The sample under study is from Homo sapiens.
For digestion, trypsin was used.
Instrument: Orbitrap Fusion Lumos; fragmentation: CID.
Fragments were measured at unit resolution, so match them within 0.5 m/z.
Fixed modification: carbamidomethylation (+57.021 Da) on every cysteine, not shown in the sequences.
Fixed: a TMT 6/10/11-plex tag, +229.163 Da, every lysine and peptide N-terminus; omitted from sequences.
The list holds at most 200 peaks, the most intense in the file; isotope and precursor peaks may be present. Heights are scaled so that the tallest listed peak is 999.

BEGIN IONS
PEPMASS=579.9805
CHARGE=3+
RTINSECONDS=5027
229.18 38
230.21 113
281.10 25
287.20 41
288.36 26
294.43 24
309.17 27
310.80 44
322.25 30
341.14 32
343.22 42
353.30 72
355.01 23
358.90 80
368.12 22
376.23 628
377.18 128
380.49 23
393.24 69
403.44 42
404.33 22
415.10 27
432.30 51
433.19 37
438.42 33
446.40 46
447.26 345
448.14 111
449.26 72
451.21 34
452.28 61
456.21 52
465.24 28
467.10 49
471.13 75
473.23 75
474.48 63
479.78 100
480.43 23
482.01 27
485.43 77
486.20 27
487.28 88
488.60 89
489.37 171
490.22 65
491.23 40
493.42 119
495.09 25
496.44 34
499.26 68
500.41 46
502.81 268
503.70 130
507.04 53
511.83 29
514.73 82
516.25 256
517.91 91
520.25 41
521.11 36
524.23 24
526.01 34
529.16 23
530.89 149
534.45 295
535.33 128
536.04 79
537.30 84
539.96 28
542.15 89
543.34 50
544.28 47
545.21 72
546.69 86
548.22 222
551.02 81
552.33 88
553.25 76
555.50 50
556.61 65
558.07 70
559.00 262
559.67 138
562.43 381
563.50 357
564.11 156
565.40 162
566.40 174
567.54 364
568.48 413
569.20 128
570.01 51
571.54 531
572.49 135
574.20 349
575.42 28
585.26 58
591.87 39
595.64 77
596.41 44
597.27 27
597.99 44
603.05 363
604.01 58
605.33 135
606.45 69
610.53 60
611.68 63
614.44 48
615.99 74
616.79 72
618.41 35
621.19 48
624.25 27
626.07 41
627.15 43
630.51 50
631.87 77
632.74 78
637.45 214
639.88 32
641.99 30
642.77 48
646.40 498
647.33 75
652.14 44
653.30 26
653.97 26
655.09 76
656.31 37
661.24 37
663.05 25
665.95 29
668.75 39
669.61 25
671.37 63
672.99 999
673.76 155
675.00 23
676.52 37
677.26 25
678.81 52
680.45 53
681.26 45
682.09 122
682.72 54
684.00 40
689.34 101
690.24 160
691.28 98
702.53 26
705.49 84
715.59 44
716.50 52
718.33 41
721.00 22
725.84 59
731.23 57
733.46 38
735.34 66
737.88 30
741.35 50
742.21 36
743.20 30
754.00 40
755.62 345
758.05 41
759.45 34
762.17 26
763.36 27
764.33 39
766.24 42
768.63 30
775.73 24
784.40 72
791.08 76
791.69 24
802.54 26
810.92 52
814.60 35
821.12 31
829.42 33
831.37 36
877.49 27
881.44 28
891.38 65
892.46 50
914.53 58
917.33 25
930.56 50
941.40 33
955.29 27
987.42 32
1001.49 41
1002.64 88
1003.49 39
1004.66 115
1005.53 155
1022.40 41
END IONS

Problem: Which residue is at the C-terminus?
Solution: Lysine, i.e. K.

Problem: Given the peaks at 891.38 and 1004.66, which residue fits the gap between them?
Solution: A gap of 113.28 fits leucine or isoleucine (L/I), residue mass 113.08.

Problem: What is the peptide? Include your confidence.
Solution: ELMCQIEASAK
Posterior probability: 0.99
Other contenders: nothing close

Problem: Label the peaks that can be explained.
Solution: 376.23 -> y1, 447.26 -> y2, 534.45 -> y3, 605.33 -> y4, 488.60 -> y7++, 568.48 -> y8++, 690.24 -> y10++, 763.36 -> b4, 891.38 -> b5, 1004.66 -> b6, 502.81 -> b6++, 567.54 -> b7++, 603.05 -> b8++, 646.40 -> b9++, 516.25 -> y3-H2O, 637.45 -> b9-H2O++, 672.99 -> b10-H2O++, 574.20 -> p-H2O+++, 377.18 -> y1 M+1, 448.14 -> y2 M+1, 535.33 -> y3 M+1, 606.45 -> y4 M+1

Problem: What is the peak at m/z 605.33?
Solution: The ion observed at m/z 605.33 is y4. It represents the last 4 residues (ASAK), charge 1+.

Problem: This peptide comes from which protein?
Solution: GRIP and coiled-coil domain-containing protein 2 (GCC2, Q8IWJ2), residues 254 to 264.